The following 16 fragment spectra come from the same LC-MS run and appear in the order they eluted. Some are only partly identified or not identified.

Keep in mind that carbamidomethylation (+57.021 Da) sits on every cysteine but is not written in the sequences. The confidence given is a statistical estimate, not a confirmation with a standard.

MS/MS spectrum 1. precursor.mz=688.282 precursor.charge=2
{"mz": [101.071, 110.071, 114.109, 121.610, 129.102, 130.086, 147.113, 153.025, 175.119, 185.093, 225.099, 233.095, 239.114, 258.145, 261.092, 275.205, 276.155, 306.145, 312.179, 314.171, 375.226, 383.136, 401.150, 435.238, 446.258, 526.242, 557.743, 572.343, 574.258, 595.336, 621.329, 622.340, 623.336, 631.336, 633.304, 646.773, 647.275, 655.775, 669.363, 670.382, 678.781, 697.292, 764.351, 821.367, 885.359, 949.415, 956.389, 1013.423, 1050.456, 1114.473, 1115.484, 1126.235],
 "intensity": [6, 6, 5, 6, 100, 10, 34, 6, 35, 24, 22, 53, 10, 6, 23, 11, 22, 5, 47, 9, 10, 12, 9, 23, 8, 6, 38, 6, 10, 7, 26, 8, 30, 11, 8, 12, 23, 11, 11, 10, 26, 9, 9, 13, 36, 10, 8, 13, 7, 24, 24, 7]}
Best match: EMTGAGMM(ox)DCKK picked at isotope +1, 0.85 or EMTGAGM(ox)MDCKK picked at isotope +1, 0.15
The site of the modification is ambiguous.
Modifications: oxidation on M8
Formula: C52H91N15O20S4
Interpreted peaks, taking the likeliest candidate: [(129.10, "y1-H2O"), (130.09, "y1-NH3"), (147.11, "y1"), (233.10, "a2"), (261.09, "b2"), (275.21, "y2"), (401.15, "b4-H2O"), (435.24, "y3"), (557.74, "y10^2"), (633.30, "y5-CH4SO"), (655.78, "parent-CH4SO^2"), (678.78, "parent-H2O^2"), (697.29, "y5"), (821.37, "y7-CH4SO"), (885.36, "y7"), (949.42, "y9-CH4SO"), (956.39, "y8"), (1013.42, "y9"), (1114.47, "y10"), (1115.48, "y10 iso1")]

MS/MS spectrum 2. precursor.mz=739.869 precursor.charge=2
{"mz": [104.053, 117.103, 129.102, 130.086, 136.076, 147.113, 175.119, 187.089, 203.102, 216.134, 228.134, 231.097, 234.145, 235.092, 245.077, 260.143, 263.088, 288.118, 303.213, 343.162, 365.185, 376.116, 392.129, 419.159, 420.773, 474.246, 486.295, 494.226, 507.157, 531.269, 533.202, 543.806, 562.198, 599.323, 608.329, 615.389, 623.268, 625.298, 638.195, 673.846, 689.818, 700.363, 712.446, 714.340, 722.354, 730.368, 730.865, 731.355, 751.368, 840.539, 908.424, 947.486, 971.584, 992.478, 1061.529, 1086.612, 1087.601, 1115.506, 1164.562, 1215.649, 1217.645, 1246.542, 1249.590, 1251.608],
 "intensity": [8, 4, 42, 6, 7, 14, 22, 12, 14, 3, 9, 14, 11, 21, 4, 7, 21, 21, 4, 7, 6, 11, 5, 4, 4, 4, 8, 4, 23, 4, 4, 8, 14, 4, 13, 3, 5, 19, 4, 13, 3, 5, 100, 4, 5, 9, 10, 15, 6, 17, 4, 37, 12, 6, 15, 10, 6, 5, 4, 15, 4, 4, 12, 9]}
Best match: MMEDMKPQALKR picked at isotope +1, 0.99
Modifications: none
Formula: C61H108N18O18S3
Interpreted peaks: [(104.05, "immonium M"), (175.12, "y1"), (235.09, "a2"), (245.08, "b2-H2O"), (260.14, "internal MK"), (263.09, "b2"), (303.21, "y2"), (376.12, "internal MED"), (392.13, "b3"), (420.77, "y7^2"), (486.30, "y8^2"), (507.16, "b4"), (543.81, "y9^2"), (599.32, "y10-H2O^2"), (608.33, "y10^2"), (615.39, "y5"), (638.20, "b5"), (673.85, "y11^2"), (712.45, "y6"), (730.37, "parent-H2O^2"), (730.87, "parent-H2O^2 iso1"), (840.54, "y7"), (971.58, "y8"), (1086.61, "y9"), (1215.65, "y10")]

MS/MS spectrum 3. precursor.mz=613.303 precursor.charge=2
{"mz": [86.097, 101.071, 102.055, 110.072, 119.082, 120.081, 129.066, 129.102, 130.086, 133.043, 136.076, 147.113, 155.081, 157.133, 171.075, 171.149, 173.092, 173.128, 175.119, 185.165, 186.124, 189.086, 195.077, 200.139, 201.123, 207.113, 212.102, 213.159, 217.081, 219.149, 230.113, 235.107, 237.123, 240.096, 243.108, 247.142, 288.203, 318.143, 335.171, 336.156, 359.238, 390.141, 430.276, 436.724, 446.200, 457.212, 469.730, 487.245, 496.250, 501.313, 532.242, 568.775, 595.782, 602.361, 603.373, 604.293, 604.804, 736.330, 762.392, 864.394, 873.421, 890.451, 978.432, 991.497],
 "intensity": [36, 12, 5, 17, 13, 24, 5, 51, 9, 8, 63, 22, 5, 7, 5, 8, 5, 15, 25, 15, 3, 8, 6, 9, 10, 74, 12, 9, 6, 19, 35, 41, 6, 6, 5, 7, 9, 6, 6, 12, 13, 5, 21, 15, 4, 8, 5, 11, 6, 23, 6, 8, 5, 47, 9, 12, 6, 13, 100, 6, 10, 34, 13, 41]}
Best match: AYTQCTAAALR, 0.99
Modifications: only the fixed ones
Formula: C51H84N16O17S
Interpreted peaks: [(86.10, "immonium L/I"), (101.07, "immonium Q"), (133.04, "immonium C(cam)"), (136.08, "immonium Y"), (155.08, "internal TA-H2O"), (173.09, "internal TA"), (175.12, "y1"), (207.11, "a2"), (212.10, "internal TQ-H2O"), (230.11, "internal TQ"), (235.11, "b2"), (288.20, "y2"), (318.14, "b3-H2O"), (336.16, "b3"), (359.24, "y3"), (390.14, "internal TQC"), (430.28, "y4"), (436.72, "y8-H2O^2"), (446.20, "b4-H2O"), (487.25, "y9-H2O^2"), (496.25, "y9^2"), (501.31, "y5"), (568.78, "y10-H2O^2"), (602.36, "y6"), (604.29, "parent-H2O^2"), (762.39, "y7"), (873.42, "y8-NH3"), (890.45, "y8"), (991.50, "y9")]

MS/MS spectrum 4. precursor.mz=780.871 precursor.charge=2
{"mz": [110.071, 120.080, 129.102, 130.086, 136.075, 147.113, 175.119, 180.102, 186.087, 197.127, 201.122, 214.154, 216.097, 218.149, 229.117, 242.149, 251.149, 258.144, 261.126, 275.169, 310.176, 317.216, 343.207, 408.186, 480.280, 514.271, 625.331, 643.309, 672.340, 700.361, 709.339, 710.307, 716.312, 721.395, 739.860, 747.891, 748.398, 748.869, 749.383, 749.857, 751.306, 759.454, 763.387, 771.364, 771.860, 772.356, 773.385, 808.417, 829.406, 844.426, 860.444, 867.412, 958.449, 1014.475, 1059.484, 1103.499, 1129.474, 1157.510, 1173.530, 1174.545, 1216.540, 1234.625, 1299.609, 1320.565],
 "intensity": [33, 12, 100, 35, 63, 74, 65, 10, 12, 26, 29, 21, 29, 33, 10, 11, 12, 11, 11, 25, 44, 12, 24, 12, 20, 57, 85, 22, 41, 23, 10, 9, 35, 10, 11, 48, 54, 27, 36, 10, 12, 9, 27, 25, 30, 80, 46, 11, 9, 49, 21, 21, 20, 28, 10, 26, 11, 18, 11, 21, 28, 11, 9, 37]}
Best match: LSGQNTEEGYAVYK picked at isotope +2, 0.40 or LSGQ(deam)NTEEGYAVYK picked at isotope +1, 0.25 or LSGQN(deam)TEEGYAVYK picked at isotope +1, 0.20
The extra dalton could be deamidation or an isotope peak.
Interpreted peaks, taking the likeliest candidate: [(129.10, "y1-H2O"), (130.09, "y1-NH3"), (136.08, "immonium Y"), (147.11, "y1"), (201.12, "b2"), (258.14, "b3"), (310.18, "y2"), (480.28, "y4"), (700.36, "y6"), (771.36, "parent-NH3^2"), (771.86, "parent-NH3^2 iso1"), (772.36, "parent-NH3^2 iso2"), (829.41, "y7"), (958.45, "y8"), (1059.48, "y9"), (1173.53, "y10")]

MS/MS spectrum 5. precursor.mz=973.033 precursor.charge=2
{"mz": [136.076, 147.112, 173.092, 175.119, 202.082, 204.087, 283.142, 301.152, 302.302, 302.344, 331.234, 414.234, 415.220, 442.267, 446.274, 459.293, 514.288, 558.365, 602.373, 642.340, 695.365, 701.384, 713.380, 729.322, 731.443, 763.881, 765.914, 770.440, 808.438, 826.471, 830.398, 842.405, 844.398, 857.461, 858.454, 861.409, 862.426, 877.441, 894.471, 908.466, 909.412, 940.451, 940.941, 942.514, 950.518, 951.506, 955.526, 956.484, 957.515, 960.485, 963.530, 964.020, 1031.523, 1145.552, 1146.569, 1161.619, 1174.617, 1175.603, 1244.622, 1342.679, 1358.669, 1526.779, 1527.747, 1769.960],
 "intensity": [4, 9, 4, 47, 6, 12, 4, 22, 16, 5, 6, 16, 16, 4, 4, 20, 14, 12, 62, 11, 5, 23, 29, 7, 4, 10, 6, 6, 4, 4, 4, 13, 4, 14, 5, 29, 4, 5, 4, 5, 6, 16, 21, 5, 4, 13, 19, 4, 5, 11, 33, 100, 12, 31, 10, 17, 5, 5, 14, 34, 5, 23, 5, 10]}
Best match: SNVIVKENETLDSALRR picked at isotope +1, 0.80
Interpreted peaks: [(175.12, "y1"), (202.08, "b2"), (283.14, "b3-H2O"), (301.15, "b3"), (414.23, "b4"), (602.37, "y5"), (765.91, "y13^2"), (770.44, "b7"), (963.53, "parent-H2O^2"), (964.02, "parent-NH3^2"), (1174.62, "y10"), (1342.68, "b12")]

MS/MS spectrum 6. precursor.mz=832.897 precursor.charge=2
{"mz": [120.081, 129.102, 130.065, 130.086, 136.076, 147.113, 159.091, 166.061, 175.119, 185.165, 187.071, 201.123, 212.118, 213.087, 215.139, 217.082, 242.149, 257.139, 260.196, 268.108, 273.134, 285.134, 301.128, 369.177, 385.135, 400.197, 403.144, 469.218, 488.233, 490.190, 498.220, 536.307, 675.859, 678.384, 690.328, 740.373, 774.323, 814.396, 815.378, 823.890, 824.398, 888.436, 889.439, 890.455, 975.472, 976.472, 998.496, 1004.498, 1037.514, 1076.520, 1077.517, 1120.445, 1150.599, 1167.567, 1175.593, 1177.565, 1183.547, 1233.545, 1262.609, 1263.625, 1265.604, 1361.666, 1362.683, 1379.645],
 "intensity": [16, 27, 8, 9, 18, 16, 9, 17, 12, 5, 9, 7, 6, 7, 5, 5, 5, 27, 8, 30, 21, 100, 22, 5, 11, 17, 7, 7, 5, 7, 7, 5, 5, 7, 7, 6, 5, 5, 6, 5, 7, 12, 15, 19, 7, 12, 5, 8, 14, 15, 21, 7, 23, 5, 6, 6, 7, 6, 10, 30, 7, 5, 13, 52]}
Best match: FHPDYNPDAFAEIK picked at isotope +1, 0.99
Modifications: none
Formula: C78H106N18O23
Interpreted peaks: [(120.08, "immonium F"), (129.10, "y1-H2O"), (130.09, "y1-NH3"), (136.08, "immonium Y"), (147.11, "y1"), (257.14, "a2"), (260.20, "y2"), (285.13, "b2"), (490.19, "internal PDYN"), (678.38, "y6"), (690.33, "y12^2"), (774.32, "b6"), (890.46, "y8"), (1004.50, "y9"), (1167.57, "y10"), (1379.65, "y12")]

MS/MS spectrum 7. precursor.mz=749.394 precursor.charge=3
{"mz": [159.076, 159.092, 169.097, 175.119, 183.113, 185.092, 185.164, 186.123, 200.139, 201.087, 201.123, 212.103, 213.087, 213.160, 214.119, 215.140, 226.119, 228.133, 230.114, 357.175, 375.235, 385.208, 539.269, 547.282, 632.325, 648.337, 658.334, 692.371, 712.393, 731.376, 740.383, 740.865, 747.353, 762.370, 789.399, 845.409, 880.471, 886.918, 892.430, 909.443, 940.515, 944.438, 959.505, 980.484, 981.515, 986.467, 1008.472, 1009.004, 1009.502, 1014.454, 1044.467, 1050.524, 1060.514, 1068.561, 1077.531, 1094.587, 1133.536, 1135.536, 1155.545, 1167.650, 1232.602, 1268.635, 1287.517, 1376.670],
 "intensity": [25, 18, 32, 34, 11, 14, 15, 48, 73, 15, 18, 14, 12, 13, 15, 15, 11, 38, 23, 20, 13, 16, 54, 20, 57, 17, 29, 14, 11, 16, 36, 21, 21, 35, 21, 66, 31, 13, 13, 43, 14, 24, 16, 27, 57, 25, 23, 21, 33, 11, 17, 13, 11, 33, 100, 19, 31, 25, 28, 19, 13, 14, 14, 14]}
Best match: NIEAAQLKAEVPAFNTGDTVR picked at isotope +2, 0.99
Modifications: none
Formula: C97H158N28O33
Interpreted peaks: [(175.12, "y1"), (200.14, "a2"), (228.13, "b2"), (357.18, "b3"), (375.24, "y3"), (385.21, "internal IEAA"), (539.27, "y10^2"), (547.28, "y5"), (648.34, "y6"), (712.39, "a7"), (740.38, "b7"), (762.37, "y7"), (892.43, "y8-NH3"), (909.44, "y8"), (980.48, "y9"), (1009.00, "y19^2"), (1009.50, "y19^2 iso1"), (1060.51, "y10-NH3"), (1068.56, "b10"), (1077.53, "y10"), (1167.65, "b11"), (1376.67, "y13")]

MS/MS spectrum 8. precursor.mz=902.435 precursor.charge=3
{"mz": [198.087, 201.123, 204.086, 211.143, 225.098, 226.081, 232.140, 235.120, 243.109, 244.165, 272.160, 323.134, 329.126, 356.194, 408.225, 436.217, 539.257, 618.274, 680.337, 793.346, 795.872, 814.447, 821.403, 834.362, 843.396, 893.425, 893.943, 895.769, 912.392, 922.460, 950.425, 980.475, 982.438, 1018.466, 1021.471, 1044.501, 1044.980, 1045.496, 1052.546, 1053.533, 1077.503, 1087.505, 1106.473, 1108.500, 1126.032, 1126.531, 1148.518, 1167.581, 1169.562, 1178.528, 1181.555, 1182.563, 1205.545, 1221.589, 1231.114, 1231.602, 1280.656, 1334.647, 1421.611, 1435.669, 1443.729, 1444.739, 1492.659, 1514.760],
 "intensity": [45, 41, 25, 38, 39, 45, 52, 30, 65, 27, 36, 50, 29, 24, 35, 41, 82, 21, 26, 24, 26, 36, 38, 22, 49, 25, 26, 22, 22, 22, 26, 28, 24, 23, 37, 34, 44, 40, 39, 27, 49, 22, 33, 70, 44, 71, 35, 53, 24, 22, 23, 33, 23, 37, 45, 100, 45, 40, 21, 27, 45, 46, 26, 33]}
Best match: QNPLYEDTDLAYLDTHYYGGVKK picked at isotope +2, 0.80 or Q(deam)NPLYEDTDLAYLDTHYYGGVKK picked at isotope +1, 0.20
The extra dalton could be deamidation or an isotope peak.
Interpreted peaks, taking the likeliest candidate: [(225.10, "b2-H2O"), (226.08, "b2-NH3"), (243.11, "b2"), (323.13, "b3-NH3"), (436.22, "b4-NH3"), (618.27, "internal PLYED"), (814.45, "y7"), (895.77, "parent-H2O^3"), (922.46, "y16^2"), (1018.47, "b17-NH3^2"), (1044.50, "y18^2"), (1052.55, "y9"), (1108.50, "b18^2"), (1126.03, "y19^2"), (1126.53, "y19^2 iso1"), (1167.58, "y10"), (1182.56, "y20^2"), (1231.11, "y21^2"), (1280.66, "y11"), (1443.73, "y12"), (1444.74, "y12 iso1"), (1514.76, "y13")]

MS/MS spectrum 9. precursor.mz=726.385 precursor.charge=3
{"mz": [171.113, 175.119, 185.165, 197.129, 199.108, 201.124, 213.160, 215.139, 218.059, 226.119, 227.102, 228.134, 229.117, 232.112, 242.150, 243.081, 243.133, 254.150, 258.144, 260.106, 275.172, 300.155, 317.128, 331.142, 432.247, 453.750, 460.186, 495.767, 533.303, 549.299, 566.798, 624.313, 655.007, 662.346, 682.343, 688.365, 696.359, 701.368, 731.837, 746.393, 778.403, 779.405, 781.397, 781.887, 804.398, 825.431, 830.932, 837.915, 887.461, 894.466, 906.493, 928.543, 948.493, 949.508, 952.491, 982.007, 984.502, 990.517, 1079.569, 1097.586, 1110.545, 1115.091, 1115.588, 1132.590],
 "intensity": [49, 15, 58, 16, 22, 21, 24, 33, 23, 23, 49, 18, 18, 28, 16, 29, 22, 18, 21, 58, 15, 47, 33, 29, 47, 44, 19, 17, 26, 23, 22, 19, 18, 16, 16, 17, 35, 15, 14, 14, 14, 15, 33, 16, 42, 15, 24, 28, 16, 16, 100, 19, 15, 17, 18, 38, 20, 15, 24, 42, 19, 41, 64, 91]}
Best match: IVGQEHFEVAHAVQEILQK picked at isotope +2, 0.45
Interpreted peaks: [(185.17, "a2"), (213.16, "b2"), (258.14, "y2-NH3"), (275.17, "y2"), (533.30, "y9^2"), (624.31, "b11^2"), (655.01, "y17^3"), (837.92, "b15^2"), (894.47, "b16^2"), (928.54, "y8"), (982.01, "y17^2")]

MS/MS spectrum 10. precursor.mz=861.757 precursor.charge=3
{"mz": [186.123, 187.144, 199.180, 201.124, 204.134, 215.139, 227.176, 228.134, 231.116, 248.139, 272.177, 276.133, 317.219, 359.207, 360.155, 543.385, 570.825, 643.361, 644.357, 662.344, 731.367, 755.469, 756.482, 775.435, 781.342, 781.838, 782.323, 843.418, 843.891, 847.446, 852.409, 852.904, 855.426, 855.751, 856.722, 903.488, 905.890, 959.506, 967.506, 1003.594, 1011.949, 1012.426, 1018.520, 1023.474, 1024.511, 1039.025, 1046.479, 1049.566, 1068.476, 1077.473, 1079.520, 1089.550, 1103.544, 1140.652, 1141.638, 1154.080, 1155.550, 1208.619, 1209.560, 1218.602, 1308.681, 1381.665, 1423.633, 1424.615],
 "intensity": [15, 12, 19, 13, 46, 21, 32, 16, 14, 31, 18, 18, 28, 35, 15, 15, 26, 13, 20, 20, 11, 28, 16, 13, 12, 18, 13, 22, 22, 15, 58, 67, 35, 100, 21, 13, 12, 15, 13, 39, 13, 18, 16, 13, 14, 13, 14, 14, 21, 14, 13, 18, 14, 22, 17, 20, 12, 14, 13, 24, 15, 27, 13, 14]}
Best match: QFTECGEKGEYIHFTPDLLLGK picked at isotope +1, 0.85
Modifications: only the fixed ones
Formula: C117H176N28O36S
Interpreted peaks: [(186.12, "y2-H2O"), (199.18, "internal LL-CO"), (204.13, "y2"), (227.18, "internal LL"), (248.14, "a2"), (276.13, "b2"), (317.22, "y3"), (360.16, "b3-NH3"), (543.39, "y5"), (570.83, "y10^2"), (755.47, "y7"), (781.34, "b13-H2O^2"), (781.84, "b13-NH3^2"), (855.43, "parent-H2O^3"), (855.75, "parent-NH3^3"), (905.89, "b15-NH3^2"), (1003.59, "y9"), (1011.95, "b17-NH3^2"), (1039.03, "y18^2"), (1068.48, "b18-NH3^2"), (1103.54, "y19^2"), (1140.65, "y10"), (1154.08, "y20^2"), (1209.56, "b21-H2O^2"), (1218.60, "b21^2"), (1424.62, "b12-H2O")]

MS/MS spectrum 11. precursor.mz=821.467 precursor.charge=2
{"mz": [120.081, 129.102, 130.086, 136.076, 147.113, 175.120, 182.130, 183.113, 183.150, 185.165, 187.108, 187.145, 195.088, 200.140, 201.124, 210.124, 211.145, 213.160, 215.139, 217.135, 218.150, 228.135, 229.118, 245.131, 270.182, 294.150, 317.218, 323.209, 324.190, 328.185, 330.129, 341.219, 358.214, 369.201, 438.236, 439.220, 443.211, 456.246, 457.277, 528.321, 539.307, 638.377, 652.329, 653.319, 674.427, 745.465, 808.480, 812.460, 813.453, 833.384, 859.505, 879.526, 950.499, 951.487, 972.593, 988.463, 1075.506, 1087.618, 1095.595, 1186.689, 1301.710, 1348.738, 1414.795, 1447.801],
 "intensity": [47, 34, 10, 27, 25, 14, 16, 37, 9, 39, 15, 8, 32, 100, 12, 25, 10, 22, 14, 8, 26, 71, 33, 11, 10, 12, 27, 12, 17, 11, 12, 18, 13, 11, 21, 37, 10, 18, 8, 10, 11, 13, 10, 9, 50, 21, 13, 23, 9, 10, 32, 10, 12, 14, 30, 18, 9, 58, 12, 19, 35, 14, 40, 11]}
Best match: unidentified

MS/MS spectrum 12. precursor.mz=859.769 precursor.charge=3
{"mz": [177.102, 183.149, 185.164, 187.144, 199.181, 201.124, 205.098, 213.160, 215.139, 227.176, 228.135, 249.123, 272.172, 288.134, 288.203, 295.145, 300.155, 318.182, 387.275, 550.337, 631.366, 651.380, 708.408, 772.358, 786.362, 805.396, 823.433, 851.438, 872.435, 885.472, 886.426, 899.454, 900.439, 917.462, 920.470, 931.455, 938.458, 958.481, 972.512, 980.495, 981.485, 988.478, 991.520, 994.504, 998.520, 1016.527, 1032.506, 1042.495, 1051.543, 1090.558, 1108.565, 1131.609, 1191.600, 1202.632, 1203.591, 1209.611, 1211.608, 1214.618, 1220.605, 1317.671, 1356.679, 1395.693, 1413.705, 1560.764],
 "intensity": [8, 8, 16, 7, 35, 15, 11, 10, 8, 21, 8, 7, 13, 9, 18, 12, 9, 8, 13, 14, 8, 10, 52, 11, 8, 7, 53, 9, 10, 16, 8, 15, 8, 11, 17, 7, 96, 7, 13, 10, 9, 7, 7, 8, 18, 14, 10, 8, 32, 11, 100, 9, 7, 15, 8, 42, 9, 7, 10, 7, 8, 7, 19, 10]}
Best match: ILSTNTEGTVFGFTGLDDGTYVLR picked at isotope +1, 0.99
Modifications: none
Formula: C115H178N28O39
Interpreted peaks: [(177.10, "internal FG-CO"), (185.16, "internal VL-CO"), (199.18, "a2"), (201.12, "internal LS"), (205.10, "internal FG"), (213.16, "internal VL"), (227.18, "b2"), (249.12, "internal FT"), (288.20, "y2"), (387.28, "y3"), (550.34, "y4"), (651.38, "y5"), (708.41, "y6"), (823.43, "y7"), (872.44, "y16-NH3^2"), (899.45, "b9-H2O"), (900.44, "b9-NH3"), (917.46, "b9"), (938.46, "y8"), (998.52, "b10-H2O"), (1016.53, "b10"), (1051.54, "y9"), (1090.56, "y10-H2O"), (1108.57, "y10"), (1191.60, "y11-H2O"), (1203.59, "b12-NH3"), (1209.61, "y11"), (1220.61, "b12"), (1356.68, "y12"), (1395.69, "y13-H2O"), (1413.71, "y13"), (1560.76, "y14")]

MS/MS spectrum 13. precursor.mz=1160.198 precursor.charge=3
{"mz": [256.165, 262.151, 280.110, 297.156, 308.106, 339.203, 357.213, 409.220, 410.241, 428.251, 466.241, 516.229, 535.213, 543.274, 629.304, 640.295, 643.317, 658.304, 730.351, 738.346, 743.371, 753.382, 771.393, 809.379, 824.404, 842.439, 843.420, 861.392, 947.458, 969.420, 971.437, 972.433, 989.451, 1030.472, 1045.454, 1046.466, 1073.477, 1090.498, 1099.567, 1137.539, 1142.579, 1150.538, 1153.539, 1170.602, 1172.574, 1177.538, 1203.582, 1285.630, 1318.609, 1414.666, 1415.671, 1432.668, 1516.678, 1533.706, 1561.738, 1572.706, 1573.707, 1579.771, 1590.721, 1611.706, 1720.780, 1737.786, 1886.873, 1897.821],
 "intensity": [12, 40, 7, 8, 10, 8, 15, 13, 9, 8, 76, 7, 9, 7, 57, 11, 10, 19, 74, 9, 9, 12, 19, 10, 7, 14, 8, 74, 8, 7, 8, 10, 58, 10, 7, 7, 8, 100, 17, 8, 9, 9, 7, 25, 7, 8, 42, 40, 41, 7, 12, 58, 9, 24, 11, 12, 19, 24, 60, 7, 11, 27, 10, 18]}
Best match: AALTADDIAKEADFFCFGTNDLTQMTYGFSR picked at isotope +2, 0.99
Modifications: only the fixed ones
Formula: C153H226N38O51S2
Interpreted peaks: [(256.17, "b3"), (262.15, "y2"), (280.11, "internal FC-CO"), (308.11, "internal FC"), (339.20, "b4-H2O"), (357.21, "b4"), (409.22, "y3"), (410.24, "b5-H2O"), (428.25, "b5"), (466.24, "y4"), (543.27, "b6"), (629.30, "y5"), (640.30, "b7-H2O"), (643.32, "b13^2"), (658.30, "b7"), (730.35, "y6"), (753.38, "b8-H2O"), (771.39, "b8"), (861.39, "y7"), (971.44, "y8-H2O"), (972.43, "y8-H2O iso1"), (989.45, "y8"), (1073.48, "y9-NH3"), (1090.50, "y9"), (1099.57, "b11"), (1170.60, "b12"), (1203.58, "y10"), (1285.63, "b13"), (1318.61, "y11"), (1415.67, "b14-NH3"), (1516.68, "y13-NH3"), (1533.71, "y13"), (1572.71, "y14-H2O"), (1573.71, "y14-NH3"), (1579.77, "b15"), (1590.72, "y14"), (1737.79, "y15"), (1886.87, "b17"), (1897.82, "y16")]

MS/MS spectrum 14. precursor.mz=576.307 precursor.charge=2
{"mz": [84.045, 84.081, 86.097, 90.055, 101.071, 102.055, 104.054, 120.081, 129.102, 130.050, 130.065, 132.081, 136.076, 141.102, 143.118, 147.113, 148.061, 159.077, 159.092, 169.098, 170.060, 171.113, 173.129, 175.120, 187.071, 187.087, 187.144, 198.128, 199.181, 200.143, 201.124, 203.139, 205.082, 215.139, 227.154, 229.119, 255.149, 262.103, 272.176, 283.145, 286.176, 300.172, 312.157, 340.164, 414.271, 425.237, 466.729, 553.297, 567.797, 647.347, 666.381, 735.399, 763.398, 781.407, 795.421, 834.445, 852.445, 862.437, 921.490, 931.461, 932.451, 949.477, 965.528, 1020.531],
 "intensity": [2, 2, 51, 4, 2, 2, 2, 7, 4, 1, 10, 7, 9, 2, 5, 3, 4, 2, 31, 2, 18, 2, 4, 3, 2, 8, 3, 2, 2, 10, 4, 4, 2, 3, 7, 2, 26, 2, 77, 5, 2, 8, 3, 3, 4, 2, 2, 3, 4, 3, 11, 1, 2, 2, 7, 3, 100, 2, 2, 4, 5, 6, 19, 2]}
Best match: unassigned

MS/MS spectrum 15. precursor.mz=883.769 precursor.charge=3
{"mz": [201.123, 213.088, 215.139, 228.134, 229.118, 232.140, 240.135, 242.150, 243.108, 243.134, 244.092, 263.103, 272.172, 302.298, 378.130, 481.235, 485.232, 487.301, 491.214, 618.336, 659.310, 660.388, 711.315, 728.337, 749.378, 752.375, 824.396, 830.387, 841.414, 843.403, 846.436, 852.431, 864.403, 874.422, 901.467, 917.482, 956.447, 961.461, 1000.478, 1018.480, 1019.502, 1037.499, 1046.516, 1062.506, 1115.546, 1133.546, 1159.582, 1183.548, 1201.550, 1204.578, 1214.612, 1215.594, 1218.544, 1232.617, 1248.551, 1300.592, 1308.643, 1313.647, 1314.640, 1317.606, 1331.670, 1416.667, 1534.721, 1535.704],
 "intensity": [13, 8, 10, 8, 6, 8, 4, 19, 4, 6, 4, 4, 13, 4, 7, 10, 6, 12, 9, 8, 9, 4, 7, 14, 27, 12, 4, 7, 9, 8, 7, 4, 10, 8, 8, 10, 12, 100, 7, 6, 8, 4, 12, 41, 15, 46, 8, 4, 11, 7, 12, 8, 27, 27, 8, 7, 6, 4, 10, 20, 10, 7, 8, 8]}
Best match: IQNEGWLDFDVVVATPDMMGVVGR picked at isotope +1, 0.99
Modifications: none
Formula: C117H182N30O36S2
Interpreted peaks: [(201.12, "internal LD-CO"), (213.09, "internal PD"), (229.12, "internal LD"), (232.14, "y2"), (242.15, "b2"), (243.11, "internal QN"), (244.09, "internal NE"), (263.10, "internal DF"), (378.13, "internal DFD"), (481.24, "y9^2"), (485.23, "b4"), (487.30, "y5"), (491.21, "internal LDFD"), (618.34, "y6"), (711.32, "b6-NH3"), (728.34, "b6"), (749.38, "y7"), (824.40, "b7-NH3"), (841.41, "b7"), (864.40, "y8"), (956.45, "b8"), (961.46, "y9"), (1062.51, "y10"), (1115.55, "y11-H2O"), (1133.55, "y11"), (1214.61, "y12-H2O"), (1215.59, "y12-NH3"), (1218.54, "b10"), (1232.62, "y12"), (1300.59, "b11-NH3"), (1313.65, "y13-H2O"), (1314.64, "y13-NH3"), (1317.61, "b11"), (1331.67, "y13"), (1416.67, "b12")]

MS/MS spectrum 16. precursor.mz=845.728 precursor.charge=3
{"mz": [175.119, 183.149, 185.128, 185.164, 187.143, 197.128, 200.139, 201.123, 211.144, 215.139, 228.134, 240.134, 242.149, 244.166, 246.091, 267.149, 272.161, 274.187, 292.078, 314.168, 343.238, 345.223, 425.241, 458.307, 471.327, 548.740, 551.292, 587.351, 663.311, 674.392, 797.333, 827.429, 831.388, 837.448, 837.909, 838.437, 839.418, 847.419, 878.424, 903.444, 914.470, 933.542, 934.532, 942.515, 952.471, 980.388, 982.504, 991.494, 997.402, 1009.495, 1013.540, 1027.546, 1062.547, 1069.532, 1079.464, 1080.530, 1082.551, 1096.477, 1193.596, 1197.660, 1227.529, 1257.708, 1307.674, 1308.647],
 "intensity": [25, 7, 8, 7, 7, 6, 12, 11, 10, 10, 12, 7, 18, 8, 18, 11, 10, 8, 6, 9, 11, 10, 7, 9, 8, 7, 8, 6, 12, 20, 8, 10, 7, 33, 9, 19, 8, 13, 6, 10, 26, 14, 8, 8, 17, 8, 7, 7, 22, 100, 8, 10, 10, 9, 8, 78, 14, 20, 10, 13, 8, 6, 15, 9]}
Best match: FFENCVAEVMNLAGDYSELAVR picked at isotope +1, 0.95
Modifications: only the fixed ones
Formula: C111H168N28O36S2
Interpreted peaks: [(175.12, "y1"), (185.13, "internal LA"), (200.14, "internal NL-CO"), (228.13, "internal NL"), (242.15, "internal LAG"), (246.09, "internal MN"), (267.15, "a2"), (274.19, "y2"), (345.22, "y3"), (458.31, "y4"), (587.35, "y5"), (674.39, "y6"), (797.33, "b6"), (837.45, "y7"), (952.47, "y8"), (980.39, "b8-NH3"), (991.49, "y9-H2O"), (997.40, "b8"), (1009.50, "y9"), (1079.46, "b9-NH3"), (1080.53, "y10"), (1096.48, "b9"), (1193.60, "y11"), (1227.53, "b10"), (1307.67, "y12")]

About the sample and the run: Proteins were cut into peptides with trypsin.